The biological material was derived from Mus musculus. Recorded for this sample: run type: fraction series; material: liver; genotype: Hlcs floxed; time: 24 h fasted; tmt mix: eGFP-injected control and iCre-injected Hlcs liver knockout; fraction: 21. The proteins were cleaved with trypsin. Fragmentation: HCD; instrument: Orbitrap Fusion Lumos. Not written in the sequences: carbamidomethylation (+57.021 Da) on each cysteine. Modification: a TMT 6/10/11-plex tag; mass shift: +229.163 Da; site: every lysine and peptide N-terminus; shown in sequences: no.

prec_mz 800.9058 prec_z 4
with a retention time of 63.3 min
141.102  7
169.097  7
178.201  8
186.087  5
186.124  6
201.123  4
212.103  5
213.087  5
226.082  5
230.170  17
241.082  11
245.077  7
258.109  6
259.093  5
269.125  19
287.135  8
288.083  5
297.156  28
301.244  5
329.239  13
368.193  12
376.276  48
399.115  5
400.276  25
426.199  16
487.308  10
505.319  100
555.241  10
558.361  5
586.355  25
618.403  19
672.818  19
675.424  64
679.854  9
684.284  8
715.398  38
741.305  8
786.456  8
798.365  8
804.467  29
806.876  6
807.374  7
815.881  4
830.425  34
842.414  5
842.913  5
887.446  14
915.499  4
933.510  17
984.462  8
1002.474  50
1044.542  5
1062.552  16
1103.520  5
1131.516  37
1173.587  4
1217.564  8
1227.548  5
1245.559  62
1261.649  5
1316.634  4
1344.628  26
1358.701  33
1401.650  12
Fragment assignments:
y1 +K 376.276
y2 +E 505.319
y3 +I 618.403
y4 +G 675.424
y5 +E 804.467
y6 +E 933.510
y7 +E 1062.552
y9 +AQ 1261.649
y10 +P 1358.701
y10++ 679.854
b1 +V 329.239
b2 +A 400.276
b3 +W 586.355
b4 +E 715.398
b5 +D 830.425
b6 +G 887.446
b7 +D 1002.474
b8 +E 1131.516
b9 +N 1245.559
b10 +V 1344.628
b11 +G 1401.650
y2-H2O 487.308
y5-H2O 786.456
y6-H2O 915.499
y7-H2O 1044.542
y8-NH3 1173.587
b7-H2O 984.462
b9-H2O 1227.548
a1 301.244
a3 558.361
a8 1103.520
a9 1217.564
a10 1316.634
internal PA-CO 141.102
internal PA 169.097
internal GQ 186.087
internal TV 201.123
internal EE-H2O 241.082
internal ED 245.077
internal QE 258.109
internal EE 259.093
internal GQT-H2O 269.125
internal GQT 287.135
internal DGD 288.083
internal PAQ 297.156
internal PAQE 426.199
internal PAQEE 555.241
internal PAQEEE 684.284
cleaved tag 230.170
Sequences that fit:
  VAWEDGDENVGQTVIPAQEEEGIEK - secure
Formula: C133[13C]8H220N32[15N]2O50; Monoisotopic mass: 3199.5927 Da; Intensity explained: 89%; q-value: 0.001; From protein: DDRGK domain-containing protein 1 (Ddrgk1, Q80WW9); Residues the ladder does not order: Q12-I15, A17-Q18